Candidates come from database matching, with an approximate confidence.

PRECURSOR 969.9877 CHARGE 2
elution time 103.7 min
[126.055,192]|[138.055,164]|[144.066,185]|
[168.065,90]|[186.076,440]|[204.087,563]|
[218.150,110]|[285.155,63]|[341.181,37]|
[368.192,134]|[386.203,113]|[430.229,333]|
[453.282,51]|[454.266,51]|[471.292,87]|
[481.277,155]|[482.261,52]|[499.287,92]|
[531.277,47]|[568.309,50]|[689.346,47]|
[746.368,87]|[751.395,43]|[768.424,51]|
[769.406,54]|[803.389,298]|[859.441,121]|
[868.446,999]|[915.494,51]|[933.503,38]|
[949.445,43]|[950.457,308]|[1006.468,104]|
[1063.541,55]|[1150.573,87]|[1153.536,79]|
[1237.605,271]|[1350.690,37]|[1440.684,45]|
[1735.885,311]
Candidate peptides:
#1 LGNTISSLFGGGTTPDAK, carrying O-linked sugar of composition HexNAc1 (+203.079 Da) at an undetermined site (prob. 90%)
Measured neutral mass: 1937.961 Da
Labelled peaks: Y0 2+ 868.446; HexNAc 204.087; HexNAc-H2O 186.076; y(4) 430.229; Y0 1735.885; y(10) 950.457; y(9) 803.389; y(13) 1237.605; HexNAc fragment 144.066; HexNAc fragment 138.055; b(5)-H2O 481.277; b(4)-H2O 368.192; b(4) 386.203; y(2) 218.150; b(5) 499.287; HexNAc-2H2O 168.065; y(12) 1150.573; a(5) 471.292; y(8) 746.368; b(3) 285.155; y(11) 1063.541; b(8)-NH3 769.406; b(5)-NH3 482.261; b(8)-H2O 768.424; b(9)-H2O 915.494; b(6)-H2O 568.309; y(7) 689.346; y(5) 531.277; b(9) 933.503; y(14) 1350.690

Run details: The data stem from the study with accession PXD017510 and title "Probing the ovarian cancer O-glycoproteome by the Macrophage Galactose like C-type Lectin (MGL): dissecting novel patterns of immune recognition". The origin of the sample is Homo sapiens. Conditions of this sample: strain: OVCAR-3; material: total cell lysate; genotype: COSMC knockout (SimpleCell); medium: RPMI 1640 with 10% fetal calf serum; health: ovarian cancer; extract: VVA lectin weak affinity chromatography Tn-glycopeptide enrichment. Enzyme used for proteolysis: trypsin. Note that the data were acquired on Orbitrap Fusion with HCD fragmentation.